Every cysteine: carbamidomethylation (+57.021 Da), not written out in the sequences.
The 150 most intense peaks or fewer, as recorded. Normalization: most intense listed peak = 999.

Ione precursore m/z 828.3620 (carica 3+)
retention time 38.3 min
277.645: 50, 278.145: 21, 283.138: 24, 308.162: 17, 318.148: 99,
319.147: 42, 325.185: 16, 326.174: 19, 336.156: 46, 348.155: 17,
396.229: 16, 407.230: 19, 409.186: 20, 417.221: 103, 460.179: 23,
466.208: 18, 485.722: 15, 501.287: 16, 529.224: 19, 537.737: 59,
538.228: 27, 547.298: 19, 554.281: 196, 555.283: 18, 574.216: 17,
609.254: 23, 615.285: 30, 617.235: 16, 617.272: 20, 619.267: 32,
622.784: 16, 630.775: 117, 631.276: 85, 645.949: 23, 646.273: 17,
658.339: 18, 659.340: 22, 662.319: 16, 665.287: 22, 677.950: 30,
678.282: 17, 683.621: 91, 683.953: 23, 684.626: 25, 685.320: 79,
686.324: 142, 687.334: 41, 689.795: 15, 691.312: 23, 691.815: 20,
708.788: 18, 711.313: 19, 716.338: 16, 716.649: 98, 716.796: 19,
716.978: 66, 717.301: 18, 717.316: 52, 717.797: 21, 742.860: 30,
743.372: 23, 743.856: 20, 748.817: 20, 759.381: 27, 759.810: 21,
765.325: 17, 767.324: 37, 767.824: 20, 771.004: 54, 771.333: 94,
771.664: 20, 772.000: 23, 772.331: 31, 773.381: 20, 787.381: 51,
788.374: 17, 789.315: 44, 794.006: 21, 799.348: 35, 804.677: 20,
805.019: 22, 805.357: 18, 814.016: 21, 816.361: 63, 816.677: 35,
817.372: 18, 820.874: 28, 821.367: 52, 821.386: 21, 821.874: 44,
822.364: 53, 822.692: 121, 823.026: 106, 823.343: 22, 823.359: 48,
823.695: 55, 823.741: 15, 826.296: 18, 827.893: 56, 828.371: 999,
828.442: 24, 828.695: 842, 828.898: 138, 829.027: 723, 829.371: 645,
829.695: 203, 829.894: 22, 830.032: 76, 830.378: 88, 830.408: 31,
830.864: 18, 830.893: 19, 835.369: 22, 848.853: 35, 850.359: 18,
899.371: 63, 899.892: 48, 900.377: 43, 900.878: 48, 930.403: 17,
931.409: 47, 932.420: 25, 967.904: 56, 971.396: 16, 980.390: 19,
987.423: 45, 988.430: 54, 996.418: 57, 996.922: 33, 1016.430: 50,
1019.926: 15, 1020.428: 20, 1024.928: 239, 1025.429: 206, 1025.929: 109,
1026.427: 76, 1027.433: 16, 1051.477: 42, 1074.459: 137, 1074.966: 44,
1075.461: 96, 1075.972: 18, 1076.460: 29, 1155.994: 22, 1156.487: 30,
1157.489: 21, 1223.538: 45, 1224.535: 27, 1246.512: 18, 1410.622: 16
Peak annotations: 417.221 (y4) | 554.281 (y5 +H) | 277.645 (y5++) | 685.320 (y6 +M) | 816.361 (y7 +M) | 930.403 (y8 +N) | 987.423 (y9 +G) | 1074.459 (y10 +S) | 537.737 (y10++) | 630.775 (y11++ +W) | 716.796 (y13++ +GD) | 767.324 (y14++ +T) | 848.853 (y15++ +Y) | 899.371 (y16++ +T) | 967.904 (y17++ +H) | 996.418 (y18++ +G) | 1024.928 (y19++ +G) | 716.649 (y20+++ +V) | 1155.994 (y21++ +Y) | 771.004 (y21+++) | 804.677 (y22+++ +T) | 336.156 (b3 +ATY) | 686.324 (b7) | 787.381 (b8 +T) | 1051.477 (b10 +YT) | 1223.538 (b12 +GD) | 748.817 (b14++ +WS) | 899.892 (b17++ +GNM) | 799.348 (y7-NH3) | 529.224 (y10-NH3++) | 1016.430 (y19-NH3++) | 318.148 (b3-H2O) | 308.162 (a3) | 759.381 (a8) | 822.364 (precursor-H2O+++) | 822.692 (precursor-NH3+++) | 278.145 (y5++ 13C) | 555.283 (y5 13C) | 631.276 (y11++ 13C) | 716.978 (y20+++ 13C) | 717.301 (y13++ 13C) | 717.316 (y20+++ 13C2) | 717.797 (y13++ 13C2) | 767.824 (y14++ 13C) | 771.333 (y21+++ 13C) | 771.664 (y21+++ 13C2) | 772.000 (y21+++ 13C3) | 823.026 (precursor-NH3+++ 13C) | 823.359 (precursor-NH3+++ 13C2) | 823.695 (precursor-NH3+++ 13C3) | 988.430 (y9 13C) | 996.922 (y18++ 13C) | 1025.429 (y19++ 13C) | 1025.929 (y19++ 13C2) | 1026.427 (y19++ 13C3) | 1075.461 (y10 13C) | 1076.460 (y10 13C2) | 1156.487 (y21++ 13C) | 1224.535 (b12 13C)
Sequence: ATYVGGHTYTGDWSGNMMHGQGR (confidence 99%)
PTMs: none; Monoisotopic mass: 2482.0543 Da; Error: +4.0 ppm; Cleavages seen: 18 of 22; Cleavage: one end was not made by the enzyme; Residues whose order the peaks leave open: G11-D12, G20-R23

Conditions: Organism: Adineta vaga. The sample: material: whole animal soluble protein extract. The digestion used trypsin. The measurements were made on timsTOF Pro.